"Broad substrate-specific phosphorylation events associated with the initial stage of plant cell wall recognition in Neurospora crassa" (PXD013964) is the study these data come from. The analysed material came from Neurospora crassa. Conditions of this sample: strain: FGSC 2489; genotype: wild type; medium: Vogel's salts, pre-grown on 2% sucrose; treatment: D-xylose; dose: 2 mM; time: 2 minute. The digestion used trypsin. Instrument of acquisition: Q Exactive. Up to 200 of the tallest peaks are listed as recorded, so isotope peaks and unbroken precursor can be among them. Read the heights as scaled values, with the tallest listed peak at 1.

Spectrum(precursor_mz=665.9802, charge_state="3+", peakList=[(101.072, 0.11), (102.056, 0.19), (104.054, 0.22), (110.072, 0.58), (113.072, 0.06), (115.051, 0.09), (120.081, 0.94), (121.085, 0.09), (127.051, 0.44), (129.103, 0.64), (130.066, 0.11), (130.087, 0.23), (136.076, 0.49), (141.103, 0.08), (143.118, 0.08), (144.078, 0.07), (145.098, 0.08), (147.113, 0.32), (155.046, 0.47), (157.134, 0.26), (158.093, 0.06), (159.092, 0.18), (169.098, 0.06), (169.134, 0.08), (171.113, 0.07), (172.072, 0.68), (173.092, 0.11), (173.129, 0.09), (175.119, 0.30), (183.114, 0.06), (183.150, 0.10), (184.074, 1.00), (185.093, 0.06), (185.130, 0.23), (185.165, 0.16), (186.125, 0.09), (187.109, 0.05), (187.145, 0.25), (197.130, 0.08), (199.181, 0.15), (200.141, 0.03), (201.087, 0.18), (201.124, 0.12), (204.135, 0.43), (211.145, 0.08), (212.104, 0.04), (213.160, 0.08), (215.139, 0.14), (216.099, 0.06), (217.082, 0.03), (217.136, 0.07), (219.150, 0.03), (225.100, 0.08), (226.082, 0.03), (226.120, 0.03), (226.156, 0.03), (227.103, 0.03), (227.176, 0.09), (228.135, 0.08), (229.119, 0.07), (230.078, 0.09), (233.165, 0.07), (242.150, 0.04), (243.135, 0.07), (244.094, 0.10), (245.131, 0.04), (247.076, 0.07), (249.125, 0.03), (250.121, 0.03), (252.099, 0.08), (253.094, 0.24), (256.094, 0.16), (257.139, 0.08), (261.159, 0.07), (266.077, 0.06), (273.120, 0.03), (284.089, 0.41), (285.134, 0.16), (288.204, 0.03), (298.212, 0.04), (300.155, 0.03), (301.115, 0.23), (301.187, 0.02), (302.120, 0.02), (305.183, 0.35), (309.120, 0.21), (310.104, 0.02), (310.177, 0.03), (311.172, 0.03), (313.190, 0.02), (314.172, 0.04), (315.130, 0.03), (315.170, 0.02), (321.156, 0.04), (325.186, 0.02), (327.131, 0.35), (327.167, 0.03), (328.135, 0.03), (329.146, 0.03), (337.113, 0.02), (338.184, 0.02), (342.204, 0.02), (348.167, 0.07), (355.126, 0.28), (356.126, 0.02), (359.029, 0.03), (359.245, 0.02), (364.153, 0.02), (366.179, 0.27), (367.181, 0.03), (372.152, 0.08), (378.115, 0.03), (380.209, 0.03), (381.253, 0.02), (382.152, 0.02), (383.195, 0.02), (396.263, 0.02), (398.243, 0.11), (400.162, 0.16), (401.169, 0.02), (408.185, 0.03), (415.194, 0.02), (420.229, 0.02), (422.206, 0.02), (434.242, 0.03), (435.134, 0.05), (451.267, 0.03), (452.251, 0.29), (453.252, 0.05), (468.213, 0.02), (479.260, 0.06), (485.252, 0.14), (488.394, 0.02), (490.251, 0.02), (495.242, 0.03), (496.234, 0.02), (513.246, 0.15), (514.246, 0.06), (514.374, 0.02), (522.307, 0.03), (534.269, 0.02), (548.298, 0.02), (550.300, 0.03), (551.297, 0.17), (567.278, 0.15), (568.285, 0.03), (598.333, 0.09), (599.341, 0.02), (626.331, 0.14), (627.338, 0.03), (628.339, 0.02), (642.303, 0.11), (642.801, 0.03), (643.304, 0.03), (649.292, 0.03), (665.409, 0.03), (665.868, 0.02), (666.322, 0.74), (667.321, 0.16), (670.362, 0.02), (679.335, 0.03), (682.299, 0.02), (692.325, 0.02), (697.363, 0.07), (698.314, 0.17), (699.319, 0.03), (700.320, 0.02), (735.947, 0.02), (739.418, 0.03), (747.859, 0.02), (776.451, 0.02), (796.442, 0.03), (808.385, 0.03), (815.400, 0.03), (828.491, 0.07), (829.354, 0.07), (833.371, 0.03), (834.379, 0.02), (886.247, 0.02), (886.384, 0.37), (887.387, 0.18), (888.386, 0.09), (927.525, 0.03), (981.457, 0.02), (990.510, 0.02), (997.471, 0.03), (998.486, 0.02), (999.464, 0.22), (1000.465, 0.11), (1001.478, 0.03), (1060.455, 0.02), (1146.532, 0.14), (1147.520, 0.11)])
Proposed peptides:
- GNEAILDHFIGMMDFTGK, probability 99%
Formula: C88H134N22O27S2 | Backbone bonds with an ion: 14 of 17 | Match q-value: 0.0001 | Organism: Neurospora crassa | Measured neutral mass: 1994.919 Da | Order not fixed by the main ion series: G1-N2, I5-D7
Peak identities:
immonium E: 102.056
immonium M: 104.054
immonium H: 110.072
immonium F: 120.081
immonium F isotope: 121.085
y_1-H2O+: 129.103
y_1-NH3+: 130.087
a_2+: 144.078
y_1+: 147.113
b_2-NH3+: 155.046
b_2+: 172.072
y_2-H2O+: 186.125
y_2-NH3+: 187.109
y_2+: 204.135
a_3+: 273.120
b_3-NH3+: 284.089
internal AIL: 298.212
b_3+: 301.115
b_3+ isotope: 302.120
y_3+: 305.183
internal EAI: 314.172
internal NEA: 315.130
internal ILD: 342.204
b_4-NH3+: 355.126
b_4-NH3+ isotope: 356.126
internal DFT: 364.153
internal LDH: 366.179
internal LDH isotope: 367.181
b_4+: 372.152
internal MMD: 378.115
internal DHF: 400.162
internal DHF isotope: 401.169
y_4-H2O+: 434.242
internal GMMD: 435.134
y_4+: 452.251
y_4+ isotope: 453.252
b_5-NH3+: 468.213
internal ILDH: 479.260
internal LDHF: 513.246
internal LDHF isotope: 514.246
y_5+: 567.278
y_5+ isotope: 568.285
y_11++: 642.303
y_11++ isotope: 642.801
y_11++ 2nd isotope: 643.304
y_6+: 698.314
y_6+ isotope: 699.319
y_6+ 2nd isotope: 700.320
y_7+: 829.354
b_8-NH3+: 833.371
b_8-NH3+ isotope: 834.379
y_8+: 886.384
y_8+ isotope: 887.387
y_8+ 2nd isotope: 888.386
y_9-H2O+: 981.457
b_9+: 997.471
y_9+: 999.464
y_9+ isotope: 1000.465
y_10+: 1146.532